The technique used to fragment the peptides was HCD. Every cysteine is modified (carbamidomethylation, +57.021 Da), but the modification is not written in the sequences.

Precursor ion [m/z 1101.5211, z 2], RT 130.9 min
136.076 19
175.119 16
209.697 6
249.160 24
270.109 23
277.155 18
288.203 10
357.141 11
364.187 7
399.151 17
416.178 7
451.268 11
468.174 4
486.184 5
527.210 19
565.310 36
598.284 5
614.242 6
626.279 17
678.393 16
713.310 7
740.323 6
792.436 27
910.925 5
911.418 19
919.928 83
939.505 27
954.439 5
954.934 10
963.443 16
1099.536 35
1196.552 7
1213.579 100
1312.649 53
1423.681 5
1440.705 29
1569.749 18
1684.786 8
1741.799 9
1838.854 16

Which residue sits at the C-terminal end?
That is arginine (R).

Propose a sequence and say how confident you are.
YLSPGDEQVNCFNINYLR 99%

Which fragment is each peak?
136.076 -> immonium Y, 175.119 -> y1, 249.160 -> a2, 270.109 -> internal-PGD, 277.155 -> b2, 288.203 -> y2, 357.141 -> internal-SPGD, 364.187 -> b3, 399.151 -> internal-PGDE, 451.268 -> y3, 527.210 -> internal-PGDEQ, 565.310 -> y4, 626.279 -> internal-PGDEQV, 678.393 -> y5, 792.436 -> y6, 910.925 -> y15-H2O²⁺, 911.418 -> y15-NH3²⁺, 919.928 -> y15²⁺, 939.505 -> y7, 954.439 -> y16-H2O²⁺, 954.934 -> y16-NH3²⁺, 963.443 -> y16²⁺, 1099.536 -> y8, 1196.552 -> y9-NH3, 1213.579 -> y9, 1312.649 -> y10, 1423.681 -> y11-NH3, 1440.705 -> y11, 1569.749 -> y12, 1684.786 -> y13, 1741.799 -> y14, 1838.854 -> y15

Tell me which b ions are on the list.
b2 and b3.